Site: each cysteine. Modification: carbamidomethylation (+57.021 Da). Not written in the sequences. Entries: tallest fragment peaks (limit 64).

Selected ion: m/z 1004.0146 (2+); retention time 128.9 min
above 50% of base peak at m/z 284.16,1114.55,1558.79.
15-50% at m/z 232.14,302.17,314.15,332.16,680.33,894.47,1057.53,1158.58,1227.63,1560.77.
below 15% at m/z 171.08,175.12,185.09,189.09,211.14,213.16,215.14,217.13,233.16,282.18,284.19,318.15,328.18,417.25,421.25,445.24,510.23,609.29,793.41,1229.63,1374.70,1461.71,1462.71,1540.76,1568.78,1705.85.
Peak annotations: 175.12 y1 | 232.14 y2 | 510.23 y4 | 609.29 y5 | 680.33 y6 | 793.41 y7 | 894.47 y8 | 1057.53 y9 | 1114.55 y10 | 1227.63 y11 | 1374.70 y12 | 1558.79 y14 | 1705.85 y15 | 189.09 b2 | 302.17 b3 | 1540.76 y14-H2O | 171.08 b2-H2O | 284.16 b3-H2O | 185.09 int. PS | 215.14 int. TI | 314.15 int. FPS-H2O | 332.16 int. FPS | 445.24 int. IFPS
Likeliest peptide: STIFPSFIGYTIAVYDGR
Confidence in the match: 99%
Modified residues: none; Molecular formula: C95H139N21O27; Calculated monoisotopic mass: 2006.0149 Da

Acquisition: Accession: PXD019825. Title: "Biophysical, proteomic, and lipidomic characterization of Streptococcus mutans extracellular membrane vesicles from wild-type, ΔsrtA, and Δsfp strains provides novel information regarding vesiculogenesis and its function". Sample organism: Streptococcus mutans serotype C. The sample: material: cytoplasmic membrane; medium: Terleckyj defined medium; genotype: srtA deletion. Digestion protease: trypsin. Instrument = Q Exactive HF.